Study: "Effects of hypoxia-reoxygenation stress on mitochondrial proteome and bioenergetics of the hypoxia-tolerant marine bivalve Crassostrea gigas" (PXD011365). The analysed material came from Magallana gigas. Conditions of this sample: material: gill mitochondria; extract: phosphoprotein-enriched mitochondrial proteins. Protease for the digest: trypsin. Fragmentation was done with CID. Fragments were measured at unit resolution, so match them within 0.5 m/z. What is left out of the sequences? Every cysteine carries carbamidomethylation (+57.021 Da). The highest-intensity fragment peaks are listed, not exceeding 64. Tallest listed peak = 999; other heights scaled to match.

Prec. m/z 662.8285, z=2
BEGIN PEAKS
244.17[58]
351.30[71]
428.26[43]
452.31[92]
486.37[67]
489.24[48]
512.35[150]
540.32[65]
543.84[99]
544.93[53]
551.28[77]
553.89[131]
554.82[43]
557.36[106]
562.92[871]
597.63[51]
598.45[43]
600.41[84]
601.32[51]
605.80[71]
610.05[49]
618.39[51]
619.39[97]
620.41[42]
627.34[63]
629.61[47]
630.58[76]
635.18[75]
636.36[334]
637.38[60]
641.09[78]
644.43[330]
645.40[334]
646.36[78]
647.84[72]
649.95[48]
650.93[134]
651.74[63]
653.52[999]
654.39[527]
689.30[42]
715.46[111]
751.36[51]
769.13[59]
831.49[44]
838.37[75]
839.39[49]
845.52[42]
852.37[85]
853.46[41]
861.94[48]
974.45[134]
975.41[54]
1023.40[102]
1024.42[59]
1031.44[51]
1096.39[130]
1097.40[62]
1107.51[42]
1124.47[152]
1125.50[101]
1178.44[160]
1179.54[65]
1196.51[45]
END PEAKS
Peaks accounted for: 351.30 (y3) | 512.35 (y9++) | 553.89 (y10-H2O++) | 562.92 (y10++) | 619.39 (y11++) | 636.36 (y5) | 637.38 (y5 iso1) | 653.52 (prec-H2O++) | 689.30 (b7) | 751.36 (y6) | 852.37 (y7) | 853.46 (y7 iso1) | 974.45 (b9) | 975.41 (b9 iso1) | 1023.40 (y9) | 1024.42 (y9 iso1) | 1031.44 (b10) | 1107.51 (y10-NH3) | 1124.47 (y10) | 1125.50 (y10 iso1) | 1178.44 (b11) | 1179.54 (b11 iso1)
Hits:
1. SITGNTDREGFK (confidence 99%)
PTMs: none
Matched intensity: 50%
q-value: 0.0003
Source protein: Small ribosomal subunit protein mS31 (A0A8W8JDX6)
Species: Magallana gigas
Measured neutral mass: 1323.642 Da
Residues whose order the peaks leave open: G4-N5, R8-E9